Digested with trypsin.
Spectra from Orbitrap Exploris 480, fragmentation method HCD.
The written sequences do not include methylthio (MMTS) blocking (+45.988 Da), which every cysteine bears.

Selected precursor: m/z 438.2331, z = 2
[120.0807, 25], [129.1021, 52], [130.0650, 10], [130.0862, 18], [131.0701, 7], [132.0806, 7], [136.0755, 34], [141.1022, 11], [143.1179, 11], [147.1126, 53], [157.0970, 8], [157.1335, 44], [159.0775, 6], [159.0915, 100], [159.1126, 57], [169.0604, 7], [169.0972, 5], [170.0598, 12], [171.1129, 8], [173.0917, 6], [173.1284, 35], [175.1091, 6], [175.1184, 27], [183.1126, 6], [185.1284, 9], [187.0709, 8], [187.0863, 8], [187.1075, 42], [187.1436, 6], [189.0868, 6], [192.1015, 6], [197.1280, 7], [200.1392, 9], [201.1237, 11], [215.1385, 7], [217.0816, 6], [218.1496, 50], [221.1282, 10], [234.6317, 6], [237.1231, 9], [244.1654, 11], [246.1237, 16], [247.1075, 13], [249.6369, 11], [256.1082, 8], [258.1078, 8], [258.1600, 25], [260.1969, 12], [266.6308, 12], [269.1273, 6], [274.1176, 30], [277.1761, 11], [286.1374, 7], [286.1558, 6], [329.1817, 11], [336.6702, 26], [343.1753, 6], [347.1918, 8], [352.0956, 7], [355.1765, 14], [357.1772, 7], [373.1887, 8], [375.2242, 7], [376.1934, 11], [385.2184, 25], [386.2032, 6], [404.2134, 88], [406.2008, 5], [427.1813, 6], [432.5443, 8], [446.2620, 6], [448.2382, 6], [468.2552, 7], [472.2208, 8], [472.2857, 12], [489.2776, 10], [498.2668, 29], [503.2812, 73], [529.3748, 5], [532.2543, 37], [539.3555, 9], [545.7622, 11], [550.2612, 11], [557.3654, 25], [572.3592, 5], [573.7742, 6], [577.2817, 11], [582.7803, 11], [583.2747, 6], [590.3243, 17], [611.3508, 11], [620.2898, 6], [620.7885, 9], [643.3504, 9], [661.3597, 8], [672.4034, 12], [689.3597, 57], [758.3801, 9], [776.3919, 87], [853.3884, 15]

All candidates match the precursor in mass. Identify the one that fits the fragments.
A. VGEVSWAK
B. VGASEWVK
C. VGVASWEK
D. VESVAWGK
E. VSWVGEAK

(E)
The number of matched b and y ions is 6 for A, 3 for B, 3 for C, 2 for D and 9 for E.

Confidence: 99%
Peak labels: W immonium (159.0915); y4 (404.2134); y7 (776.3919); y5 (503.2812); a2 (159.1126); y6 (689.3597); y1 (147.1126); y1-H2O (129.1021); y2 (218.1496); b2 (187.1075); int. SW (274.1176); y6-NH3^2 (336.6702); int. WV-CO (258.1600); y1-NH3 (130.0862); int. SW-CO (246.1237); b3-H2O (355.1765); y3-H2O (329.1817); y2-NH3 (201.1237); y2-H2O (200.1392); y7-H2O (758.3801); int. VG (157.0970); int. WVGE (472.2208); b3 (373.1887); int. GE (187.0709); int. SW-H2O (256.1082); int. GEA (258.1078); y3 (347.1918); int. VGEA (357.1772); int. VGE (286.1374); int. GE-H2O (169.0604); int. WVG (343.1753); int. WV (286.1558); int. GE-CO (159.0775); y4-H2O (386.2032); b2-H2O (169.0972)